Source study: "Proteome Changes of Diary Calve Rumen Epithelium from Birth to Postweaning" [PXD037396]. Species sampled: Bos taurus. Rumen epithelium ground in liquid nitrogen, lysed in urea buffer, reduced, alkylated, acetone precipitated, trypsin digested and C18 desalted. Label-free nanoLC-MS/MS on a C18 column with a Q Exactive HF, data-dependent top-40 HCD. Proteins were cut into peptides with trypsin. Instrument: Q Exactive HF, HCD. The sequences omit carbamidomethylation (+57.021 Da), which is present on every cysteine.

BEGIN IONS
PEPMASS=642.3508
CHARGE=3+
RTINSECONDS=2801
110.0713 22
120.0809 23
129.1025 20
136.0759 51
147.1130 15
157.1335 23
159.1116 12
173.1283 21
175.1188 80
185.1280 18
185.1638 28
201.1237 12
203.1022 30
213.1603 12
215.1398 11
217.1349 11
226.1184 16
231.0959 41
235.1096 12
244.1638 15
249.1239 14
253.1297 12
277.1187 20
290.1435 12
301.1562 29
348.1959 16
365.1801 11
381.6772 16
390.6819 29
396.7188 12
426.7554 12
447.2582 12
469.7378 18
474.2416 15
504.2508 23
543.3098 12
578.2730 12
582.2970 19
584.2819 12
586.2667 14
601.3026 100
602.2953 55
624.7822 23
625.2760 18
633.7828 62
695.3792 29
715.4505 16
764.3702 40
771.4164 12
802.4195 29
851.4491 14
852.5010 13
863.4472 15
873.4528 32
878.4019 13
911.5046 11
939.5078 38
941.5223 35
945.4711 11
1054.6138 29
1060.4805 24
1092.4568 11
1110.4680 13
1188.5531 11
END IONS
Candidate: ARPQELPFLASIQNQGR
Match probability: 99%
Next best: none
PTMs: none
Formula: C84H137N27O25
Monoisotopic mass: 1924.0279 Da
Matched intensity: 25%
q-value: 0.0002
Taxon: Bos taurus
Observed mass: 1924.031 Da
Assigned peaks: 175.1188 (y1); 474.2416 (y4); 602.2953 (y5); 802.4195 (y7); 873.4528 (y8); 582.2970 (b5); 695.3792 (b6); 348.1959 (b6(2+)); 396.7188 (b7(2+)); 939.5078 (b8); 911.5046 (a8); 120.0809 (imm F)